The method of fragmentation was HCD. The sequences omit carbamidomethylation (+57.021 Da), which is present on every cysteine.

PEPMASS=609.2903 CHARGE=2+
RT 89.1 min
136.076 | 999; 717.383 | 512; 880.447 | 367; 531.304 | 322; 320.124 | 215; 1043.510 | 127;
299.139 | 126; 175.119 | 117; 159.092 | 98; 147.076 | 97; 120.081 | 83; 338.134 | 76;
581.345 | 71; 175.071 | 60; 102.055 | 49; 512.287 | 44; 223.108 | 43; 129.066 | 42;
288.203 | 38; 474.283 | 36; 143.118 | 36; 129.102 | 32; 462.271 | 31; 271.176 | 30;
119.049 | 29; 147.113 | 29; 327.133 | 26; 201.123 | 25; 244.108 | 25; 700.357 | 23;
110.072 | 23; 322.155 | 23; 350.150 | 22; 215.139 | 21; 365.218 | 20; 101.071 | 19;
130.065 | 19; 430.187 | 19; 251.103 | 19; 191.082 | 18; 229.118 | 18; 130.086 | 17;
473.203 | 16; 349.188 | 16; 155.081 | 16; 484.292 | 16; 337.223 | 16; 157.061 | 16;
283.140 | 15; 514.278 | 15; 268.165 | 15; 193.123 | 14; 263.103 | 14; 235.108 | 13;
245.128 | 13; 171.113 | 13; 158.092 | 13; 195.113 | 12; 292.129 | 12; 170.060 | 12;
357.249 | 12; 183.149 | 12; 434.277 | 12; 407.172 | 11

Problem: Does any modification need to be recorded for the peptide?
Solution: Modifications to report: none.

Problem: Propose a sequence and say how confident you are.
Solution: SSYYWGWIR (99%)

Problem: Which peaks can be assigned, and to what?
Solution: 175.119 (y1); 288.203 (y2); 474.283 (y3); 531.304 (y4); 717.383 (y5); 880.447 (y6); 1043.510 (y7); 175.071 (b2); 338.134 (b3); 158.092 (y1-NH3); 271.176 (y2-NH3); 514.278 (y4-NH3); 700.357 (y5-NH3); 157.061 (b2-H2O); 320.124 (b3-H2O); 147.076 (a2); 223.108 (int SY-CO); 244.108 (int WG); 251.103 (int SY); 299.139 (int YY-CO); 322.155 (int YW-CO); 327.133 (int YY); 350.150 (int YW); 407.172 (int YWG); 430.187 (int WGW); 136.076 (immonium Y); 159.092 (immonium W)